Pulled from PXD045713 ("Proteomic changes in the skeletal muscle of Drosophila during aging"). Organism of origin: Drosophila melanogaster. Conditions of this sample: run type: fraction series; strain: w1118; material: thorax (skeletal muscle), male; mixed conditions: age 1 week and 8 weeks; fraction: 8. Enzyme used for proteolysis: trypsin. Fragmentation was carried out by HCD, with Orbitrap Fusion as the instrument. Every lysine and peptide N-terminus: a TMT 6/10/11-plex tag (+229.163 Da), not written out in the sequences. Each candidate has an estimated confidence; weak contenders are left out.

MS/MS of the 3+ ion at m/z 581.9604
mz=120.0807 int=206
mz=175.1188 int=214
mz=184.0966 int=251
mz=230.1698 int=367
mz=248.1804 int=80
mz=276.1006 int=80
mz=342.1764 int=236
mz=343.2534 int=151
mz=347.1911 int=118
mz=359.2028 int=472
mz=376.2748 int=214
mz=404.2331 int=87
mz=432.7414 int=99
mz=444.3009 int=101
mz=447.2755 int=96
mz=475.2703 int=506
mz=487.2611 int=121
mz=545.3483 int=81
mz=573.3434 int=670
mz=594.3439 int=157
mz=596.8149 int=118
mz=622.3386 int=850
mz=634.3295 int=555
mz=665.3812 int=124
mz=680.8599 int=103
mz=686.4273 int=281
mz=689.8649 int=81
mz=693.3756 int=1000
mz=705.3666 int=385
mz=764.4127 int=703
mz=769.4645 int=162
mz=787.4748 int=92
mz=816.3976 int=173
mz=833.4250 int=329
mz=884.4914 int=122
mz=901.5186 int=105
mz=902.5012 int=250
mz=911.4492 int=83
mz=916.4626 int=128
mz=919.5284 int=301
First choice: SSAFAAM[+15.9949]QAFQPSR
Conf.: firm, 99%
Elemental formula: C73[13C]4H119N20[15N]O23S
Error: -1.1 ppm
Intensity explained: 67%
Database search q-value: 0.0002
Protein: PDZ and LIM domain protein Zasp (Zasp52, A1ZA47)
Position in protein: 1100-1113
Taxon: Drosophila melanogaster
Residues whose order the peaks leave open: S1-S2, P12-S13
Fragment matches: immonium F = 120.0807; y_1 = 175.1188; tag ion = 230.1698; internal M[+15.9949]Q = 276.1006; y_3-17 = 342.1764; y_3 = 359.2028; b_2 = 404.2331; a_3 = 447.2755; b_3 = 475.2703; y_4 = 487.2611; a_4 = 594.3439; b_4 = 622.3386; y_5 = 634.3295; a_5 = 665.3812; b_5 = 693.3756; y_6 = 705.3666; b_6 = 764.4127; y_7-17 = 816.3976; y_7 = 833.4250; b_7 = 911.4492; y_8-64 = 916.4626